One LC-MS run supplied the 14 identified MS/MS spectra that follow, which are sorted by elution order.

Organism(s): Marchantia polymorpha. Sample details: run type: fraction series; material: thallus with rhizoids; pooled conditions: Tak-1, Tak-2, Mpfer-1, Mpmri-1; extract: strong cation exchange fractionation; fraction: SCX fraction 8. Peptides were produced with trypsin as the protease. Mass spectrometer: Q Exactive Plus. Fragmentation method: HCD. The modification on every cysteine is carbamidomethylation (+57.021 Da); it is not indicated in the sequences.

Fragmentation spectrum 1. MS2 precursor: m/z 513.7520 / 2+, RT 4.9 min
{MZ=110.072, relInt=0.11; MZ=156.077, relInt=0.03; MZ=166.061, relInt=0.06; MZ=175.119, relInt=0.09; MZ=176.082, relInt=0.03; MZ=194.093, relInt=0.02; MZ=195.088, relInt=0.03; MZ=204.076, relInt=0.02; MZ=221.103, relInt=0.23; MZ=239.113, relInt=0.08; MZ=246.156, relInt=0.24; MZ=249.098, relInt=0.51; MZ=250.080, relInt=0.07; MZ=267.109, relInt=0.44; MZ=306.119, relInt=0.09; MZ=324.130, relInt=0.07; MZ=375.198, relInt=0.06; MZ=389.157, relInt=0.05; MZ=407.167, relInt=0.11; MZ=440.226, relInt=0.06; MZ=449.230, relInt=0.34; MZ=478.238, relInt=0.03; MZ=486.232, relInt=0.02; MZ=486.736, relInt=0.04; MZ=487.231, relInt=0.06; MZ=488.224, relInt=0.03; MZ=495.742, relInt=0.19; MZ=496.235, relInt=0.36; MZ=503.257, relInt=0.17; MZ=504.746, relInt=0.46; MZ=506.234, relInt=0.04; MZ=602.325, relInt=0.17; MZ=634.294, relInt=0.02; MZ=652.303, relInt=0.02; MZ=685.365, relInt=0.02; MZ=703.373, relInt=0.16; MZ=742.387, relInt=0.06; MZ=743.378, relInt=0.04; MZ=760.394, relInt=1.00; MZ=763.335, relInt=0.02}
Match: EHGTVQEAR - confident
Monoisotopic mass: 1025.4890 Da | Bond coverage: 8 of 8 | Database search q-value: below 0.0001
Assigned peaks:
* 175.119 = y1 +R
* 246.156 = y2 +A
* 375.198 = y3 +E
* 503.257 = y4 +Q
* 602.325 = y5 +V
* 703.373 = y6 +T
* 760.394 = y7 +G
* 449.230 = y8 2+ +H
* 267.109 = b2 +EH
* 324.130 = b3 +G
* 652.303 = b6 +TVQ
* 486.232 = y4-NH3
* 685.365 = y6-H2O
* 742.387 = y7-H2O
* 440.226 = y8-H2O 2+
* 249.098 = b2-H2O
* 306.119 = b3-H2O
* 407.167 = b4-H2O
* 506.234 = b5-H2O
* 634.294 = b6-H2O
* 763.335 = b7-H2O
* 239.113 = a2
* 504.746 = precursor-H2O 2+
* 195.088 = internal HG
* 110.072 = imm H

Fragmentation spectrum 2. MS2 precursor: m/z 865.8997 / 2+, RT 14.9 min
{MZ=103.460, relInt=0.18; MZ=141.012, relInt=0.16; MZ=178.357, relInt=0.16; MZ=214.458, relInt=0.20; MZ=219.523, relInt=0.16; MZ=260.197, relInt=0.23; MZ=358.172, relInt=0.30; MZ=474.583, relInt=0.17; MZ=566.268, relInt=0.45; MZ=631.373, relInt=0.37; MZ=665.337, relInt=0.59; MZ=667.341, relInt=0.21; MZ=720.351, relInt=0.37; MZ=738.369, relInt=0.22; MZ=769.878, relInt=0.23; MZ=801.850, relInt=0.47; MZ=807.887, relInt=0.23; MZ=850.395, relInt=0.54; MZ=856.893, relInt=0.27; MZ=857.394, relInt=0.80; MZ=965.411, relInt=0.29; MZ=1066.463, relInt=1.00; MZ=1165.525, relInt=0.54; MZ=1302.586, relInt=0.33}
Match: KNDAHVTDAGEETTSR - probable
Monoisotopic mass: 1729.7867 Da | Bond coverage: 7 of 15 | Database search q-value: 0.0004
Assigned peaks:
* 850.395 = y8
* 965.411 = y9 +D
* 1066.463 = y10 +T
* 1165.525 = y11 +V
* 1302.586 = y12 +H
* 801.850 = y15 2+ +NDA
* 358.172 = b3 +KND
* 566.268 = b5 +AH
* 665.337 = b6 +V
* 856.893 = precursor-H2O 2+
* 857.394 = precursor-NH3 2+

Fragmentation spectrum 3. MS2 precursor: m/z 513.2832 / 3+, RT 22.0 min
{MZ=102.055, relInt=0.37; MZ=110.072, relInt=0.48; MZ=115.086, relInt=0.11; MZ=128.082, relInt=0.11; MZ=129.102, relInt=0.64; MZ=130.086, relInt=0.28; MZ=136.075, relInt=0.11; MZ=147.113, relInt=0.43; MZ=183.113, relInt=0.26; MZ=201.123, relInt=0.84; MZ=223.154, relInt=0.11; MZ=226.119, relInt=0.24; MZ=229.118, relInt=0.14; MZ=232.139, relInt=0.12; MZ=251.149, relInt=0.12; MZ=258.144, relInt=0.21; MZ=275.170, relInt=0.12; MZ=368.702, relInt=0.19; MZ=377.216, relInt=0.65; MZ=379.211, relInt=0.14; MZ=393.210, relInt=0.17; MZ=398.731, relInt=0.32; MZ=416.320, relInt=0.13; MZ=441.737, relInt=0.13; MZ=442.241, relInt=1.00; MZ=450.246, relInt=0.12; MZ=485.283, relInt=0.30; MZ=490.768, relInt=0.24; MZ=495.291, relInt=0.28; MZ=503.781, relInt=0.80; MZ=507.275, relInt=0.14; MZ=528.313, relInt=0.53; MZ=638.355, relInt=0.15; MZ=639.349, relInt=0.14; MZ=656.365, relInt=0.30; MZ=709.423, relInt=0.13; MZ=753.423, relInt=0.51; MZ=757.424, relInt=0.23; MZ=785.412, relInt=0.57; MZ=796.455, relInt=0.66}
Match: RKLEEEPQGPVQK - confident
Monoisotopic mass: 1536.8260 Da | Bond coverage: 6 of 12 | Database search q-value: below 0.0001
Assigned peaks:
* 147.113 = y1 +K
* 275.170 = y2 +Q
* 528.313 = y5 +GPV
* 753.423 = y7 +PQ
* 377.216 = y7 2+
* 656.365 = b5
* 785.412 = b6 +E
* 393.210 = b6 2+
* 441.737 = b7 2+ +P
* 129.102 = y1-H2O
* 130.086 = y1-NH3
* 258.144 = y2-NH3
* 368.702 = y7-NH3 2+
* 638.355 = b5-H2O
* 639.349 = b5-NH3
* 757.424 = a6
* 507.275 = precursor-H2O 3+
* 102.055 = imm E

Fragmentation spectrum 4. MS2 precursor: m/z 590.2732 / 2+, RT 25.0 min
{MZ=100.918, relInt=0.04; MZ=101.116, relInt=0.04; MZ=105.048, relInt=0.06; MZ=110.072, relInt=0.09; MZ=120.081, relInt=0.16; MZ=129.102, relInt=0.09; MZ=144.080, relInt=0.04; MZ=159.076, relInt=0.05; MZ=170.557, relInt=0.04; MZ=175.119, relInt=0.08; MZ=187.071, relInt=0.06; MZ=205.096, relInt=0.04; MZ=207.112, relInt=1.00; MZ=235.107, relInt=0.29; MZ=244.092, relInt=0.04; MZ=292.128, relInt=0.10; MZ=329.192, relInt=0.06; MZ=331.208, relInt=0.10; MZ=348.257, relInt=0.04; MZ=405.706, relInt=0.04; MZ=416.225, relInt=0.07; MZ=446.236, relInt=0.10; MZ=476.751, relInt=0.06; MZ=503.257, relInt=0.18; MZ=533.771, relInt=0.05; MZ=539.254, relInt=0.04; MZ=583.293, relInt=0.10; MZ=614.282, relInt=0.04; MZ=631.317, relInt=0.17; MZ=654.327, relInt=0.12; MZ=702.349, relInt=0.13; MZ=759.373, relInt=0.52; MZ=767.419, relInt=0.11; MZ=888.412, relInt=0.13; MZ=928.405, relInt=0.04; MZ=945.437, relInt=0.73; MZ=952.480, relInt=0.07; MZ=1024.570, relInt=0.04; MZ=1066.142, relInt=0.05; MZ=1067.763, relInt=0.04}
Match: SFGEGAQSSGPR - confident
Monoisotopic mass: 1178.5316 Da | Bond coverage: 9 of 11 | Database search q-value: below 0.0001
Assigned peaks:
* 175.119 = y1 +R
* 329.192 = y3 +GP
* 416.225 = y4 +S
* 503.257 = y5 +S
* 631.317 = y6 +Q
* 702.349 = y7 +A
* 759.373 = y8 +G
* 888.412 = y9 +E
* 945.437 = y10 +G
* 235.107 = b2 +SF
* 292.128 = b3 +G
* 614.282 = y6-NH3
* 928.405 = y10-NH3
* 207.112 = a2
* 159.076 = internal GE-CO
* 187.071 = internal GE
* 205.096 = internal FG
* 244.092 = internal GEG
* 120.081 = imm F

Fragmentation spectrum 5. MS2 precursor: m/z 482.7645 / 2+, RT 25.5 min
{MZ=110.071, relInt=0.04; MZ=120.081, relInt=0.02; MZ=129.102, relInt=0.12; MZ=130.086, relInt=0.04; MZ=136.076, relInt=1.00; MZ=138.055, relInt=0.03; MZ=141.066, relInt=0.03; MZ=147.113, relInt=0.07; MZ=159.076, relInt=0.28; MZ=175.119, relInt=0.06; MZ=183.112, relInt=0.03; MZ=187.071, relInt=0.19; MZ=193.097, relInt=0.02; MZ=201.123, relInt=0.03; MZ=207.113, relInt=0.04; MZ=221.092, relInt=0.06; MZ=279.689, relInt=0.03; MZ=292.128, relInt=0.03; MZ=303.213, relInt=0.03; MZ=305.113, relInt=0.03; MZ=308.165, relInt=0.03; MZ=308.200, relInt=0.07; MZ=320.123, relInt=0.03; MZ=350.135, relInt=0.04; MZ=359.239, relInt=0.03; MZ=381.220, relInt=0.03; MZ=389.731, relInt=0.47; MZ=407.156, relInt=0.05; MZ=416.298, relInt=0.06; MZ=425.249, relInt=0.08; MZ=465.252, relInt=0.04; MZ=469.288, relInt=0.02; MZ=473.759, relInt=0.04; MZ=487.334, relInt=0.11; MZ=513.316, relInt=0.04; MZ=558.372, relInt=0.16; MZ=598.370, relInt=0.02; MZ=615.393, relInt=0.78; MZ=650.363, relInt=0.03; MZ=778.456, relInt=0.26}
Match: DAYGAALRK - confident
Monoisotopic mass: 963.5138 Da | Bond coverage: 8 of 8 | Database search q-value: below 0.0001
Assigned peaks:
* 147.113 = y1 +K
* 303.213 = y2 +R
* 416.298 = y3 +L
* 487.334 = y4 +A
* 558.372 = y5 +A
* 279.689 = y5 2+
* 615.393 = y6 +G
* 308.200 = y6 2+
* 778.456 = y7 +Y
* 389.731 = y7 2+
* 425.249 = y8 2+ +A
* 187.071 = b2 +DA
* 350.135 = b3 +Y
* 407.156 = b4 +G
* 129.102 = y1-H2O
* 130.086 = y1-NH3
* 598.370 = y6-NH3
* 381.220 = y7-NH3 2+
* 159.076 = a2
* 473.759 = precursor-H2O 2+
* 193.097 = internal YG-CO
* 221.092 = internal YG
* 292.128 = internal AYG
* 136.076 = imm Y

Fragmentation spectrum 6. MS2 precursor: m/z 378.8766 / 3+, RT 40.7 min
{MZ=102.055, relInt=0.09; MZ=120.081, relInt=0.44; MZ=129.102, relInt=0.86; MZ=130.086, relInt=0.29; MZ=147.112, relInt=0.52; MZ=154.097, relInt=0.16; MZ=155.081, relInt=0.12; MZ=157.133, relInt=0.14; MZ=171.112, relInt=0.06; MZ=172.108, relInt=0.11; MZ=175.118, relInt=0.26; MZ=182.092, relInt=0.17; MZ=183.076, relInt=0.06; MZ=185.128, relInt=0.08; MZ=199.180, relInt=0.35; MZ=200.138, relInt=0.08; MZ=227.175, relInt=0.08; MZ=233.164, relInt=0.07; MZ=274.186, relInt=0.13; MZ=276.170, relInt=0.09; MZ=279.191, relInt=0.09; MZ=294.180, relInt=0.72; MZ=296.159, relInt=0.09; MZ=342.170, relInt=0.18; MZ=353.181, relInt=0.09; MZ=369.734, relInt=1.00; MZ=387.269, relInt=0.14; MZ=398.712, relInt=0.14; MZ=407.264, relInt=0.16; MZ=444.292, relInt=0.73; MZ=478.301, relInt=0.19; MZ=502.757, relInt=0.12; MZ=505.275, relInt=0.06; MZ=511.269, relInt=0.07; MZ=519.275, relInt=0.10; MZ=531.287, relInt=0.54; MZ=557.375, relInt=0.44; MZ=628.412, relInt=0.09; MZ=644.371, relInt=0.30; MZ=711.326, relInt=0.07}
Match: LKEDGNALFK - confident
Monoisotopic mass: 1133.6081 Da | Bond coverage: 5 of 9 | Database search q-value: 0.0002
Assigned peaks:
* 147.112 = y1 +K
* 294.180 = y2 +F
* 407.264 = y3 +L
* 478.301 = y4 +A
* 511.269 = y9 2+
* 129.102 = y1-H2O
* 130.086 = y1-NH3
* 276.170 = y2-H2O
* 502.757 = y9-NH3 2+
* 711.326 = b7-NH3
* 102.055 = imm E
* 120.081 = imm F
Likely also present: QALGLVR (2+), giving y1 175.118, y2 274.186, y3 387.269, y4 444.292, y5 557.375, y6 628.412

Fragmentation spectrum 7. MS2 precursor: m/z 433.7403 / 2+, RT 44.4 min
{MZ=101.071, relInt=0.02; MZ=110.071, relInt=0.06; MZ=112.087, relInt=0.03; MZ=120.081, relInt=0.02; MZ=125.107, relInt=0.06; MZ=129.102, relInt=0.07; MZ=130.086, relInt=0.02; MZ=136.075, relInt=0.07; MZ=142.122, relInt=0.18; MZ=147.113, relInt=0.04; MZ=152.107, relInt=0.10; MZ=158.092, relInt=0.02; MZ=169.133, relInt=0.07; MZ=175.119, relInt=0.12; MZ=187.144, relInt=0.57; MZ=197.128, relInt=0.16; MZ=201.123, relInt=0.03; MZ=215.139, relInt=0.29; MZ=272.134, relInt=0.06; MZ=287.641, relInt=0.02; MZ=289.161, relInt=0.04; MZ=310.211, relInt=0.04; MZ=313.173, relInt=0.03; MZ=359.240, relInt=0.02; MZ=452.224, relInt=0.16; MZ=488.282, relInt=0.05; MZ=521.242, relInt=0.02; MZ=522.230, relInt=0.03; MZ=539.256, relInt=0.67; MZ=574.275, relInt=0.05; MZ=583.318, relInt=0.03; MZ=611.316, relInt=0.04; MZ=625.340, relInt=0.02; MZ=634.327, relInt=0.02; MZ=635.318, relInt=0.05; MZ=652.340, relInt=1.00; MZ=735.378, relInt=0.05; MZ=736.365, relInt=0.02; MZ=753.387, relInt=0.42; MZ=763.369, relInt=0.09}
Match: LTLSYNR - probable
Monoisotopic mass: 865.4658 Da | Bond coverage: 6 of 6 | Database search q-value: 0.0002
Assigned peaks:
* 175.119 = y1 +R
* 289.161 = y2 +N
* 452.224 = y3 +Y
* 539.256 = y4 +S
* 652.340 = y5 +L
* 753.387 = y6 +T
* 215.139 = b2 +LT
* 158.092 = y1-NH3
* 272.134 = y2-NH3
* 521.242 = y4-H2O
* 522.230 = y4-NH3
* 634.327 = y5-H2O
* 635.318 = y5-NH3
* 735.378 = y6-H2O
* 736.365 = y6-NH3
* 197.128 = b2-H2O
* 310.211 = b3-H2O
* 187.144 = a2
* 201.123 = internal LS
* 112.087 = imm R-NH3
* 136.075 = imm Y

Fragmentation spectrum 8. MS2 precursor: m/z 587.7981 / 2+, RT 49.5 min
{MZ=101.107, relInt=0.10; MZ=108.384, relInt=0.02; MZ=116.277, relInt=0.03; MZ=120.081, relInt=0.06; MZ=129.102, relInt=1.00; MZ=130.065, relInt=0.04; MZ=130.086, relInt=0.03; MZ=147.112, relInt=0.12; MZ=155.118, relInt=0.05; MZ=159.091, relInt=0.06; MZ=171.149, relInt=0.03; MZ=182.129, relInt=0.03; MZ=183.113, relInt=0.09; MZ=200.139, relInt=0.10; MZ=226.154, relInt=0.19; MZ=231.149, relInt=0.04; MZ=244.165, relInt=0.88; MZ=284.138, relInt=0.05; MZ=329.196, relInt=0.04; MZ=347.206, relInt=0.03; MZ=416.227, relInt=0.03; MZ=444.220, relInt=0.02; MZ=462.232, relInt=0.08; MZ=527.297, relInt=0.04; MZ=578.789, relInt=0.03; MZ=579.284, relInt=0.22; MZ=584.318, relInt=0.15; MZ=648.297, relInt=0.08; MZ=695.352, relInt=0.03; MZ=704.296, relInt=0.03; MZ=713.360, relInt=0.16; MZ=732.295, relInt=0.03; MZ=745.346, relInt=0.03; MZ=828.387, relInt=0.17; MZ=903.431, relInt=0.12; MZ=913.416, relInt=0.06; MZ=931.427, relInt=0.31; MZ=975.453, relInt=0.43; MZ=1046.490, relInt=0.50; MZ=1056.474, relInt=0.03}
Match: KAFDEGPWPK - confident
Monoisotopic mass: 1173.5819 Da | Bond coverage: 9 of 9 | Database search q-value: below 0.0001
Assigned peaks:
* 147.112 = y1 +K
* 244.165 = y2 +P
* 527.297 = y4 +PW
* 584.318 = y5 +G
* 713.360 = y6 +E
* 828.387 = y7 +D
* 975.453 = y8 +F
* 1046.490 = y9 +A
* 200.139 = b2 +KA
* 347.206 = b3 +F
* 462.232 = b4 +D
* 648.297 = b6 +EG
* 745.346 = b7 +P
* 931.427 = b8 +W
* 129.102 = y1-H2O
* 130.086 = y1-NH3
* 226.154 = y2-H2O
* 695.352 = y6-H2O
* 182.129 = b2-H2O
* 183.113 = b2-NH3
* 329.196 = b3-H2O
* 444.220 = b4-H2O
* 913.416 = b8-H2O
* 101.107 = a1
* 903.431 = a8
* 578.789 = precursor-H2O 2+
* 579.284 = precursor-NH3 2+
* 284.138 = internal PW
* 120.081 = imm F
* 159.091 = imm W

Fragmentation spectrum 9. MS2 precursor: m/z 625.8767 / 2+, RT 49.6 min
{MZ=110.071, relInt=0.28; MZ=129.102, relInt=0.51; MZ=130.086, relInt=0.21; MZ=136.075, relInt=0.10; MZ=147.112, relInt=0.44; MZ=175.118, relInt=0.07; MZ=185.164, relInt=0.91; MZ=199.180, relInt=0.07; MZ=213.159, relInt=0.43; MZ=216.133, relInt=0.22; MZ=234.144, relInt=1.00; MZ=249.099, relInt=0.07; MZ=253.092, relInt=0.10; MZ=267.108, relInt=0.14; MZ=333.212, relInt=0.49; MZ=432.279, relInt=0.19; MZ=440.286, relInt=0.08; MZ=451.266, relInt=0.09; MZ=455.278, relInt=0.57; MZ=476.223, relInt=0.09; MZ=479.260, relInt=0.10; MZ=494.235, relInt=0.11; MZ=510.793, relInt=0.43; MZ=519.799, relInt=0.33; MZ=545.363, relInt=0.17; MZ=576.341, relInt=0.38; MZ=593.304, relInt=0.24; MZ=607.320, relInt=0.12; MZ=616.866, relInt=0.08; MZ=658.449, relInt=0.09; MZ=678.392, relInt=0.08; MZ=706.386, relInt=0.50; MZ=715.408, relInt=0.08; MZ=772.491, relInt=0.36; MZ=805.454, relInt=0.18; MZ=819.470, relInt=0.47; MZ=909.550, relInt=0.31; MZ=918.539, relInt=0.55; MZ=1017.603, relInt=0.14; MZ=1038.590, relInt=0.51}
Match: VIEHNILVVSK - confident
Monoisotopic mass: 1249.7394 Da | Bond coverage: 10 of 10 | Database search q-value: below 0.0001
Assigned peaks:
* 147.112 = y1 +K
* 234.144 = y2 +S
* 333.212 = y3 +V
* 432.279 = y4 +V
* 545.363 = y5 +L
* 658.449 = y6 +I
* 772.491 = y7 +N
* 909.550 = y8 +H
* 455.278 = y8 2+
* 1038.590 = y9 +E
* 519.799 = y9 2+
* 576.341 = y10 2+ +I
* 213.159 = b2 +VI
* 479.260 = b4 +EH
* 593.304 = b5 +N
* 706.386 = b6 +I
* 819.470 = b7 +L
* 918.539 = b8 +V
* 1017.603 = b9 +V
* 129.102 = y1-H2O
* 130.086 = y1-NH3
* 216.133 = y2-H2O
* 510.793 = y9-H2O 2+
* 185.164 = a2
* 451.266 = a4
* 678.392 = a6
* 616.866 = precursor-H2O 2+
* 249.099 = internal EH-H2O
* 267.108 = internal EH
* 440.286 = internal NILV
* 494.235 = internal IEHN
* 110.071 = imm H

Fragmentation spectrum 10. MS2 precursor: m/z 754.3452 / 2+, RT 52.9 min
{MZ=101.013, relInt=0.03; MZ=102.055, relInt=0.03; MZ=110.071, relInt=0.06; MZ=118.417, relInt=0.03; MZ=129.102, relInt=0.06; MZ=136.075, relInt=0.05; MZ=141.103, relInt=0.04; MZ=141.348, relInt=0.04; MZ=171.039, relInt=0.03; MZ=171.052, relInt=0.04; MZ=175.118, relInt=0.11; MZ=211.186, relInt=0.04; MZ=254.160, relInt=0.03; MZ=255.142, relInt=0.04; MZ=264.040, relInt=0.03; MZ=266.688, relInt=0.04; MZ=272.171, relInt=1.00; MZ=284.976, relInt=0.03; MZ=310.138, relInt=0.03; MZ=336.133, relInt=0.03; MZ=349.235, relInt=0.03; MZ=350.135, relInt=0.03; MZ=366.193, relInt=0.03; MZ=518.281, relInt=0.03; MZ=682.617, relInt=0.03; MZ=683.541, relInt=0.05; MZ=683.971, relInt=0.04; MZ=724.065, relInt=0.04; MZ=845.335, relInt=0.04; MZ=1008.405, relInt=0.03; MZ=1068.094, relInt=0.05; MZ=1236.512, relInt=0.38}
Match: YGEVDGSHYLDPR - probable
Monoisotopic mass: 1506.6739 Da | Bond coverage: 5 of 12 | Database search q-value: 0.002
Assigned peaks:
* 175.118 = y1 +R
* 272.171 = y2 +P
* 350.135 = b3 +YGE
* 845.335 = b8
* 1008.405 = b9 +Y
* 1236.512 = b11 +LD
* 254.160 = y2-H2O
* 255.142 = y2-NH3
* 102.055 = imm E
* 110.071 = imm H
* 136.075 = imm Y

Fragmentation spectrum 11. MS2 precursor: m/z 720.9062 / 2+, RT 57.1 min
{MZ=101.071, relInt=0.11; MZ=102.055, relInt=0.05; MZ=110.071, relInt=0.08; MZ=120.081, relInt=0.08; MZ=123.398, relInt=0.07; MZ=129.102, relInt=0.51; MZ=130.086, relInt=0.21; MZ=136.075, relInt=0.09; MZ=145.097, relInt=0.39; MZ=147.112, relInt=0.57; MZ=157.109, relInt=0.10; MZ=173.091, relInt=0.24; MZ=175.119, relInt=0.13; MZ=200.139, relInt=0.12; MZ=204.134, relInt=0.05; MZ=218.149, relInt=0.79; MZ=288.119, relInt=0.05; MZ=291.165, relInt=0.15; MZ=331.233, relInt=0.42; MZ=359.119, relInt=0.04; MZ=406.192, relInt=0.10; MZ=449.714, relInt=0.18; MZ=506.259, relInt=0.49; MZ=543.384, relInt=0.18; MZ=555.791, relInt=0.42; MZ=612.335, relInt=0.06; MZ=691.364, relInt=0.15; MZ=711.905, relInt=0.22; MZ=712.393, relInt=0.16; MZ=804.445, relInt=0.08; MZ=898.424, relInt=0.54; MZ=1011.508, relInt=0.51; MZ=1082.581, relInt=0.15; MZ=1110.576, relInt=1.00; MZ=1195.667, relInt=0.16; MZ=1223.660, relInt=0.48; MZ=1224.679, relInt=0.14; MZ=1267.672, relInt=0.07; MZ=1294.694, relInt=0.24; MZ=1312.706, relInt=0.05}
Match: RPLGEETDLVIAK - probable
Monoisotopic mass: 1439.7984 Da | Bond coverage: 5 of 12 | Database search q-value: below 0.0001
Assigned peaks:
* 147.112 = y1 +K
* 218.149 = y2 +A
* 331.233 = y3 +I
* 543.384 = y5 +LV
* 898.424 = b8
* 449.714 = b8 2+
* 1011.508 = b9 +L
* 506.259 = b9 2+
* 1110.576 = b10 +V
* 555.791 = b10 2+
* 1223.660 = b11 +I
* 612.335 = b11 2+
* 1294.694 = b12 +A
* 129.102 = y1-H2O
* 130.086 = y1-NH3
* 200.139 = y2-H2O
* 1267.672 = y12-NH3
* 1082.581 = a10
* 1195.667 = a11
* 711.905 = precursor-H2O 2+
* 712.393 = precursor-NH3 2+
* 102.055 = imm E

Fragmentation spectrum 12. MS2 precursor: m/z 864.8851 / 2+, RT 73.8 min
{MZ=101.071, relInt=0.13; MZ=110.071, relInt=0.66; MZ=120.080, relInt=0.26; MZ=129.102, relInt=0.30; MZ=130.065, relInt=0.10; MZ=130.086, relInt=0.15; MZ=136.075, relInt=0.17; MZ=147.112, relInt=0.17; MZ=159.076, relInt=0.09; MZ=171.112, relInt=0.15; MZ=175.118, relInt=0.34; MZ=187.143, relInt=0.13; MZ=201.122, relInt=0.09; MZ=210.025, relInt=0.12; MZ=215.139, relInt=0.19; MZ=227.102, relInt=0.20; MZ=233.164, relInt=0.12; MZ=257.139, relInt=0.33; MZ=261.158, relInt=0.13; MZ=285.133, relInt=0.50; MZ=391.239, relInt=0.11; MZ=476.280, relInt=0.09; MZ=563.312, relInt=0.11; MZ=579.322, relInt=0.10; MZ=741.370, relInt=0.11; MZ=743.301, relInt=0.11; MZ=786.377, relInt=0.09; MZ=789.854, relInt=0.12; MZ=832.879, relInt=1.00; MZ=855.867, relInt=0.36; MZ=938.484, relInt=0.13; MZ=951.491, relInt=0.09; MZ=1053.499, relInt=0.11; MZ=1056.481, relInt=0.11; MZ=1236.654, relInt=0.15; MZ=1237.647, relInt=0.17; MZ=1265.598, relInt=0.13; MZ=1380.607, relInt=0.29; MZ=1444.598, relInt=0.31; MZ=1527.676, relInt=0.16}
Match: HFDM(+15.99)EDEFVSSITR - probable
Monoisotopic mass: 1727.7461 Da | Bond coverage: 5 of 13 | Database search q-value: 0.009
Assigned peaks:
* 175.118 = y1 +R
* 476.280 = y4 +SIT
* 563.312 = y5 +S
* 938.484 = y8 +EFV
* 285.133 = b2 +HF
* 1265.598 = y11-CH4SO
* 257.139 = a2
* 832.879 = precursor-CH4SO 2+
* 855.867 = precursor-H2O 2+
* 110.071 = imm H
* 120.080 = imm F

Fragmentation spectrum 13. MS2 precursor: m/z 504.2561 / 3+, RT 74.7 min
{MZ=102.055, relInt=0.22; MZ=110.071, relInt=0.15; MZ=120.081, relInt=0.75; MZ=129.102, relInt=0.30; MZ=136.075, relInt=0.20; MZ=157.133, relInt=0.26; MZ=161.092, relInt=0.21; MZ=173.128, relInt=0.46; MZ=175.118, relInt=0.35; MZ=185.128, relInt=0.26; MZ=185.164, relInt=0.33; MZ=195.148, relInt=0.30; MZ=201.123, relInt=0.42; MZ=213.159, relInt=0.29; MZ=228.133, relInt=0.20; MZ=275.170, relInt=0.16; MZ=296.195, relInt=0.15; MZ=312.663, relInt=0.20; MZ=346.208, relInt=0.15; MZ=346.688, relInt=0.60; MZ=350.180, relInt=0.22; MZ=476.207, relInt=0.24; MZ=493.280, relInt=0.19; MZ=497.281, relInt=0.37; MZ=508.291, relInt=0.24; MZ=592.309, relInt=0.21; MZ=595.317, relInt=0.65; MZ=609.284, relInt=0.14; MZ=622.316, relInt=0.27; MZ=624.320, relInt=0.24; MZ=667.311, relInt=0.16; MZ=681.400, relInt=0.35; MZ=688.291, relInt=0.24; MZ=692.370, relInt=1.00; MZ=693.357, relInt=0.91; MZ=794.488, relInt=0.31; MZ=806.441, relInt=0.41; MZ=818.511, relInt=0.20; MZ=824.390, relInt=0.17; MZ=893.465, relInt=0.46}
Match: EEDKGFIPSSVFR - probable
Monoisotopic mass: 1509.7464 Da | Bond coverage: 4 of 12 | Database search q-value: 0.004
Assigned peaks:
* 175.118 = y1 +R
* 508.291 = y4 +SVF
* 595.317 = y5 +S
* 692.370 = y6 +P
* 346.688 = y6 2+
* 688.291 = b6-H2O
* 102.055 = a1
* 120.081 = imm F
Likely also present: LSIAEFAAGK (2+), giving b2 201.123, y3 275.170, y4 346.208, y6 622.316, y7 693.357, y8 806.441, y9 893.465

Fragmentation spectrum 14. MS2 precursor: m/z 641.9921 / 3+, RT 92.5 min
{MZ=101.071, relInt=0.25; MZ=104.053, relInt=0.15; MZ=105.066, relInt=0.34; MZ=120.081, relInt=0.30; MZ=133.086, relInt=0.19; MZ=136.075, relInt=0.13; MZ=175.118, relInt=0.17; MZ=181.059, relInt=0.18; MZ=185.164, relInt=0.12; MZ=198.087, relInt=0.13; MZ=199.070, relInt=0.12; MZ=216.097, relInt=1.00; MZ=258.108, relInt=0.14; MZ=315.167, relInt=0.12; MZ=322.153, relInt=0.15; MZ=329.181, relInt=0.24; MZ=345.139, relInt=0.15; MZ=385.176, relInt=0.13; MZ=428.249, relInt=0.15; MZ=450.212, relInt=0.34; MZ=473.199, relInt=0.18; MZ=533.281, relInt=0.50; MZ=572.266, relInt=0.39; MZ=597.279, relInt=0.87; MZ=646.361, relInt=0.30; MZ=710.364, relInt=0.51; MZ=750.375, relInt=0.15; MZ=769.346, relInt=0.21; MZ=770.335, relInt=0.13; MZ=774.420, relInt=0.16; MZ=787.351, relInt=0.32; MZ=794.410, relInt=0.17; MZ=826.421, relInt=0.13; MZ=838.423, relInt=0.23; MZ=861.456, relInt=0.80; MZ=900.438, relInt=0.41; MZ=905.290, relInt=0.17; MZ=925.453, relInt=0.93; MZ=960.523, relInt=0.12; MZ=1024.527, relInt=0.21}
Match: SQEQVSQLVSQLFQM(+15.99)R - confident
Monoisotopic mass: 1922.9520 Da | Bond coverage: 13 of 15 | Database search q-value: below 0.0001
Assigned peaks:
* 175.118 = y1 +R
* 322.153 = y2 +M(+15.99)
* 450.212 = y3 +Q
* 597.279 = y4 +F
* 710.364 = y5 +L
* 838.423 = y6 +Q
* 925.453 = y7 +S
* 1024.527 = y8 +V
* 216.097 = b2 +SQ
* 345.139 = b3 +E
* 473.199 = b4 +Q
* 572.266 = b5 +V
* 787.351 = b7 +SQ
* 900.438 = b8 +L
* 533.281 = y4-CH4SO
* 646.361 = y5-CH4SO
* 774.420 = y6-CH4SO
* 861.456 = y7-CH4SO
* 960.523 = y8-CH4SO
* 198.087 = b2-H2O
* 199.070 = b2-NH3
* 769.346 = b7-H2O
* 770.335 = b7-NH3
* 258.108 = internal QE
* 315.167 = internal QVS
* 329.181 = internal SQL
* 428.249 = internal VSQL
* 101.071 = imm Q
* 104.053 = imm M
* 120.081 = imm F